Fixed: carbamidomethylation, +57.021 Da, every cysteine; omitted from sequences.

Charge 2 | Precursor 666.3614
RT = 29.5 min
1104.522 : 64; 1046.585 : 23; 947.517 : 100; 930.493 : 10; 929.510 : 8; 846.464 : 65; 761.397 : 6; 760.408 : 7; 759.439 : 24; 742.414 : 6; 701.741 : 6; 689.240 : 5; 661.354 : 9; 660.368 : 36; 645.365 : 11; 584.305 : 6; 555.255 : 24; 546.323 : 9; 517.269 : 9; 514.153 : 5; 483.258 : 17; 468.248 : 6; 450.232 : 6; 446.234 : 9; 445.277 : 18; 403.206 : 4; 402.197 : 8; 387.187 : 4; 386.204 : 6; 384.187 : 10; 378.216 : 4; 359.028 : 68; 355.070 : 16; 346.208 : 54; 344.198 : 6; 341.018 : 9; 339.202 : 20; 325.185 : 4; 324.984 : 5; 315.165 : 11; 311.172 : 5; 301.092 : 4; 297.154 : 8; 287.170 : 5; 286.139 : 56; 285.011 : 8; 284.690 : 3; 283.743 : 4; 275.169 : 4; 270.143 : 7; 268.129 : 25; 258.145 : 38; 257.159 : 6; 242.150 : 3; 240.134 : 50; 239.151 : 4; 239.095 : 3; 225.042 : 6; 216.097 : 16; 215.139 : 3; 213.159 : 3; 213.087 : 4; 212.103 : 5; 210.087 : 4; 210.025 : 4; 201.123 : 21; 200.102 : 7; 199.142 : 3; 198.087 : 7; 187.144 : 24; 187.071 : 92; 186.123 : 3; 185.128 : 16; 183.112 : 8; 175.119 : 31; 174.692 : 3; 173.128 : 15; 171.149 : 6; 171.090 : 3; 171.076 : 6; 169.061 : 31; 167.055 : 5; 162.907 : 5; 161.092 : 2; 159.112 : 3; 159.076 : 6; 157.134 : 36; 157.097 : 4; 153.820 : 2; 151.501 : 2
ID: EGVVTSVNTVAQK, very high
PTMs: none
Monoisotopic mass: 1330.7092 Da
Mass error: -0.7 ppm
Bond coverage: 10 of 12
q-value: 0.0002
Precursor neutral mass: 1330.708 Da
Residues the ladder does not order: E1-G2, Q12-K13
Marked peaks: 947.517 [y9] | 187.071 [b2] | 846.464 [y8] | 286.139 [b3] | 346.208 [y3] | 258.145 [a3] | 660.368 [y6] | 169.061 [b2-H2O] | 268.129 [b3-H2O] | 759.439 [y7] | 1046.585 [y10] | 201.123 [internal-VT] | 445.277 [y4] | 216.097 [internal-NT] | 173.128 [internal-VT-CO] | 315.165 [internal-VNT] | 930.493 [y9-NH3] | 546.323 [y5] | 297.154 [internal-VNT-H2O] | 929.510 [y9-H2O] | 183.112 [internal-VT-H2O] | 402.197 [internal-TSVN] | 200.102 [internal-AQ] | 198.087 [internal-NT-H2O] | 159.076 [a2] | 257.159 [y2-H2O] | 171.149 [internal-VV-CO] | 468.248 [b5-H2O] | 742.414 [y7-NH3] | 386.204 [internal-NTVA] | 275.169 [y2] | 157.097 [internal-GV] | 199.142 [internal-VV]

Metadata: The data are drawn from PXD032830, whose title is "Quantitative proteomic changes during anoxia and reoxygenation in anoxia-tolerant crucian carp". Sample details: organism: Carassius carassius. Proteins were proteolysed with trypsin. Tandem mass spectra were obtained on Q Exactive.